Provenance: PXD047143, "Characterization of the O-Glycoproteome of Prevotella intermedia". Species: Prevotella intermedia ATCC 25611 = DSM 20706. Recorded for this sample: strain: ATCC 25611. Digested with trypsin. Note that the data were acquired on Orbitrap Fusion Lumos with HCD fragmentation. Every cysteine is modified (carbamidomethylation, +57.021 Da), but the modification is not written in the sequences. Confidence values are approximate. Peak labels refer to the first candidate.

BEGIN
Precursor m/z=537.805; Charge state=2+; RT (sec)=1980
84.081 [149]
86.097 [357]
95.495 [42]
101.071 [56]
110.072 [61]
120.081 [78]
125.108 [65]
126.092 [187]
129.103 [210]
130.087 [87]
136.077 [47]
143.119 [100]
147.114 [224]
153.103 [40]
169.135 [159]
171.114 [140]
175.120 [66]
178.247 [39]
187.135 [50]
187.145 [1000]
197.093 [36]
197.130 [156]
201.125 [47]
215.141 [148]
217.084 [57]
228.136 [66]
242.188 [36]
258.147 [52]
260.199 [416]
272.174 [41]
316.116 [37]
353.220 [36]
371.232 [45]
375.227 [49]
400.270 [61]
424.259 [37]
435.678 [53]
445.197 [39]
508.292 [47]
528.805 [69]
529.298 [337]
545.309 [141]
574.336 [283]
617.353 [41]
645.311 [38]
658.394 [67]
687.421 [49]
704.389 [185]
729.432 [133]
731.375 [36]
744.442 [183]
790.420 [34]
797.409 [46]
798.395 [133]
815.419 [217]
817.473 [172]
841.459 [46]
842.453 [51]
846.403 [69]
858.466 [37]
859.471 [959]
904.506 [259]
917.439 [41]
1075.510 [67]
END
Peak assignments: y1 +K = 147.114 | y2 +L = 260.199 | y3 +D = 375.227 | y5 +LE = 617.353 | y6 +S = 704.389 | y7 +I = 817.473 | y8 +S = 904.506 | b1 +[+42.0106]-K = 171.114 | b2 +S = 258.147 | b3 +I = 371.232 | b7 = 815.419 | y1-H2O = 129.103 | y1-NH3 = 130.087 | y2-H2O = 242.188 | b3-H2O = 353.220 | b7-H2O = 797.409 | b7-NH3 = 798.395 | a1 = 143.119 | p-H2O(2+) = 528.805 | p-NH3(2+) = 529.298 | int SLED = 445.197 | imm(K-NH3) = 84.081 | imm(L/I) = 86.097
Suggested sequence: [+42.0106]-KSISLEDLK
Estimated confidence: strong, 90%
Mods: acetylation on the N-terminus
Chemical formula: C47H83N11O17
Theoretical neutral mass: 1073.5968 Da
Bonds covered: 7 of 8
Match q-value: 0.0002
Neutral mass: 1073.595 Da